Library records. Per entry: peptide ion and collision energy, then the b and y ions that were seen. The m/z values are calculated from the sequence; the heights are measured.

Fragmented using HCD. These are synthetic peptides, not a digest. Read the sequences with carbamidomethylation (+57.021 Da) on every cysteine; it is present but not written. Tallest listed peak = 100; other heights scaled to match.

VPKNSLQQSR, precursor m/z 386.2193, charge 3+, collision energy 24
* 175.119 -> 2 = y1,
* 195.608 -> 1 = y3^2,
* 197.128 -> 1 = b2,
* 259.638 -> 1 = y4^2,
* 262.151 -> 5 = y2,
* 263.653 -> 1 = b5^2,
* 316.180 -> 1 = y5^2,
* 320.195 -> 1 = b6^2,
* 384.224 -> 1 = b7^2,
* 390.210 -> 18 = y3,
* 439.266 -> 1 = b4,
* 480.765 -> 16 = y8^2,
* 518.268 -> 27 = y4,
* 526.298 -> 3 = b5,
* 529.291 -> 100 = y9^2,
* 631.352 -> 2 = y5,
* 639.382 -> 2 = b6,
* 718.384 -> 4 = y6,
* 767.441 -> 1 = b7,
* 832.427 -> 15 = y7,
* 960.522 -> 1 = y8

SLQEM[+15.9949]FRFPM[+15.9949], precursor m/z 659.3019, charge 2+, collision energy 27
* 166.053 -> 9 = y1,
* 201.123 -> 32 = b2,
* 263.106 -> 100 = y2,
* 329.182 -> 21 = b3,
* 410.174 -> 34 = y3,
* 430.693 -> 4 = y6^2,
* 454.718 -> 2 = b7^2,
* 458.225 -> 14 = b4,
* 495.215 -> 2 = y7^2,
* 528.253 -> 3 = b8^2,
* 559.244 -> 54 = y8^2,
* 566.276 -> 41 = y4,
* 576.779 -> 5 = b9^2,
* 605.260 -> 9 = b5,
* 615.786 -> 8 = y9^2,
* 713.344 -> 56 = y5,
* 752.328 -> 4 = b6,
* 860.379 -> 47 = y6,
* 908.429 -> 30 = b7,
* 989.422 -> 82 = y7,
* 1055.498 -> 60 = b8,
* 1117.480 -> 42 = y8

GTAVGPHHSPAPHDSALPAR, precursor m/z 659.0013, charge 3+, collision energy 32
* 175.119 -> 24 = y1,
* 230.114 -> 25 = b3,
* 433.728 -> 54 = y8^2,
* 482.254 -> 99 = y9^2,
* 506.752 -> 18 = b11^2,
* 609.815 -> 32 = y12^2,
* 614.362 -> 77 = y6,
* 620.315 -> 19 = b7,
* 729.389 -> 100 = y7,
* 746.874 -> 20 = y14^2,
* 795.400 -> 33 = y15^2,
* 823.911 -> 71 = y16^2,
* 866.448 -> 27 = y8,
* 1012.496 -> 59 = b11,
* 1131.591 -> 62 = y11

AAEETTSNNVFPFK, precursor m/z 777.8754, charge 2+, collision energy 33
* 143.081 -> 34 = b2,
* 147.113 -> 14 = y1,
* 272.124 -> 20 = b3,
* 294.181 -> 17 = y2,
* 391.234 -> 100 = y3,
* 401.167 -> 7 = b4,
* 502.214 -> 3 = b5,
* 538.302 -> 44 = y4,
* 603.262 -> 1 = b6,
* 637.371 -> 5 = y5,
* 690.294 -> 1 = b7,
* 751.414 -> 5 = y6,
* 804.337 -> 1 = b8,
* 865.457 -> 8 = y7,
* 918.380 -> 2 = b9,
* 952.489 -> 19 = y8,
* 1017.448 -> 3 = b10,
* 1053.536 -> 22 = y9,
* 1154.584 -> 20 = y10,
* 1164.517 -> 1 = b11,
* 1283.627 -> 9 = y11,
* 1412.669 -> 2 = y12

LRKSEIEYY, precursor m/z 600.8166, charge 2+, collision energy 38
* 182.081 -> 62 = y1,
* 243.163 -> 1 = b4^2,
* 270.192 -> 16 = b2,
* 307.685 -> 6 = b5^2,
* 345.145 -> 35 = y2,
* 364.227 -> 8 = b6^2,
* 398.287 -> 9 = b3,
* 428.748 -> 8 = b7^2,
* 485.319 -> 7 = b4,
* 510.280 -> 3 = b8^2,
* 614.362 -> 100 = b5,
* 727.446 -> 27 = b6,
* 856.489 -> 100 = b7,
* 1019.552 -> 7 = b8,
* 1087.542 -> 1 = y8

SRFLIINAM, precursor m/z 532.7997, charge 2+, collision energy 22
* 150.058 -> 75 = y1,
* 221.095 -> 50 = y2,
* 335.138 -> 32 = y3,
* 365.734 -> 7 = b6^2,
* 422.756 -> 27 = b7^2,
* 448.222 -> 22 = y4,
* 458.274 -> 58 = b8^2,
* 504.293 -> 15 = b4,
* 617.377 -> 90 = b5,
* 730.461 -> 85 = b6,
* 844.504 -> 100 = b7,
* 915.541 -> 79 = b8

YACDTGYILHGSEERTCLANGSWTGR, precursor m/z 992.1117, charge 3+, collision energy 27
* 175.119 -> 16 = y1,
* 235.108 -> 12 = b2,
* 395.138 -> 20 = b3,
* 689.836 -> 19 = y12^2,
* 754.357 -> 24 = y13^2,
* 890.905 -> 82 = y16^2,
* 959.435 -> 95 = y17^2,
* 1015.977 -> 100 = y18^2,
* 1072.519 -> 77 = y19^2,
* 1154.050 -> 29 = y20^2,
* 1182.561 -> 43 = y21^2,
* 1194.525 -> 16 = b10,
* 1233.085 -> 35 = y22^2,
* 1290.598 -> 40 = y23^2,
* 1370.614 -> 49 = y24^2

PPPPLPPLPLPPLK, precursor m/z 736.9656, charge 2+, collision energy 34
* 147.113 -> 53 = y1,
* 195.113 -> 64 = b2,
* 260.197 -> 18 = y2,
* 292.166 -> 6 = b3,
* 357.250 -> 88 = y3,
* 437.792 -> 9 = y8^2,
* 454.302 -> 76 = y4,
* 502.302 -> 13 = b5,
* 542.860 -> 36 = y10^2,
* 567.386 -> 14 = y5,
* 591.386 -> 100 = y11^2,
* 599.355 -> 9 = b6,
* 639.913 -> 81 = y12^2,
* 664.439 -> 11 = y6,
* 688.439 -> 54 = y13^2,
* 777.523 -> 8 = y7,
* 809.492 -> 15 = b8,
* 874.576 -> 28 = y8,
* 906.545 -> 11 = b9,
* 1019.629 -> 19 = b10,
* 1084.713 -> 35 = y10,
* 1181.766 -> 33 = y11,
* 1278.818 -> 43 = y12

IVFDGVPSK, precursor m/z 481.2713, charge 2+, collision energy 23
* 147.113 -> 1 = y1,
* 213.160 -> 38 = b2,
* 234.145 -> 1 = y2,
* 331.198 -> 14 = y3,
* 360.228 -> 1 = b3,
* 375.195 -> 6 = y7^2,
* 424.729 -> 2 = y8^2,
* 430.266 -> 1 = y4,
* 475.255 -> 1 = b4,
* 487.287 -> 7 = y5,
* 532.277 -> 1 = b5,
* 602.314 -> 10 = y6,
* 631.345 -> 1 = b6,
* 749.383 -> 100 = y7,
* 848.451 -> 11 = y8

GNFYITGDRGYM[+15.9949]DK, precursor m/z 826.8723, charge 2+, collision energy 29
* 147.113 -> 15 = y1,
* 172.072 -> 37 = b2,
* 262.140 -> 18 = y2,
* 319.140 -> 100 = b3,
* 409.175 -> 9 = y3,
* 482.203 -> 41 = b4,
* 529.732 -> 8 = y9^2,
* 572.238 -> 1 = y4,
* 586.274 -> 16 = y10^2,
* 595.287 -> 13 = b5,
* 629.260 -> 4 = y5,
* 667.806 -> 36 = y11^2,
* 696.335 -> 6 = b6,
* 741.340 -> 39 = y12^2,
* 785.361 -> 21 = y6,
* 798.362 -> 7 = y13^2,
* 868.384 -> 4 = b8,
* 900.388 -> 4 = y7,
* 957.409 -> 40 = y8,
* 1024.485 -> 6 = b9,
* 1058.457 -> 92 = y9,
* 1081.506 -> 4 = b10,
* 1171.541 -> 56 = y10,
* 1244.569 -> 10 = b11,
* 1334.604 -> 24 = y11,
* 1391.605 -> 7 = b12,
* 1481.673 -> 2 = y12,
* 1506.632 -> 9 = b13

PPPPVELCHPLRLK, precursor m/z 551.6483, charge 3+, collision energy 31
* 147.113 -> 2 = y1,
* 195.113 -> 15 = b2,
* 260.197 -> 1 = y2,
* 313.721 -> 11 = y5^2,
* 382.250 -> 4 = y6^2,
* 416.298 -> 1 = y3,
* 462.266 -> 1 = y7^2,
* 488.287 -> 2 = b5,
* 514.255 -> 4 = b9^2,
* 518.808 -> 4 = y8^2,
* 529.382 -> 2 = y4,
* 583.329 -> 3 = y9^2,
* 617.329 -> 6 = b6,
* 626.435 -> 40 = y5,
* 632.863 -> 3 = y10^2,
* 681.390 -> 38 = y11^2,
* 729.916 -> 100 = y12^2,
* 730.413 -> 95 = b7,
* 763.494 -> 6 = y6,
* 778.443 -> 30 = y13^2,
* 890.444 -> 6 = b8,
* 923.524 -> 3 = y7,
* 1027.503 -> 1 = b9,
* 1036.608 -> 1 = y8,
* 1165.651 -> 1 = y9,
* 1264.719 -> 1 = y10,
* 1361.772 -> 2 = y11

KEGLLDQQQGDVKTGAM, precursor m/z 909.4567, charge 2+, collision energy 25
* 258.145 -> 14 = b2,
* 379.165 -> 22 = y4,
* 428.250 -> 16 = b4,
* 507.260 -> 48 = y5,
* 541.334 -> 33 = b5,
* 606.328 -> 82 = y6,
* 606.796 -> 14 = b11^2,
* 656.361 -> 65 = b6,
* 720.378 -> 12 = b13^2,
* 770.902 -> 82 = b14^2,
* 778.376 -> 23 = y8,
* 784.420 -> 15 = b7,
* 799.413 -> 34 = b15^2,
* 834.931 -> 100 = b16^2,
* 845.409 -> 25 = y16^2,
* 906.435 -> 15 = y9,
* 912.479 -> 25 = b8,
* 1034.494 -> 13 = y10,
* 1040.537 -> 28 = b9,
* 1097.559 -> 8 = b10,
* 1162.552 -> 28 = y11,
* 1212.585 -> 74 = b11,
* 1277.579 -> 20 = y12,
* 1311.654 -> 46 = b12,
* 1390.663 -> 10 = y13,
* 1439.749 -> 12 = b13

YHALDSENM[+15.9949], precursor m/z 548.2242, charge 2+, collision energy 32
* 166.053 -> 99 = y1,
* 280.096 -> 31 = y2,
* 301.130 -> 100 = b2,
* 372.167 -> 75 = b3,
* 485.251 -> 27 = b4,
* 600.278 -> 43 = b5,
* 687.310 -> 25 = b6,
* 816.352 -> 28 = b7,
* 930.395 -> 16 = b8,
* 932.378 -> 20 = y8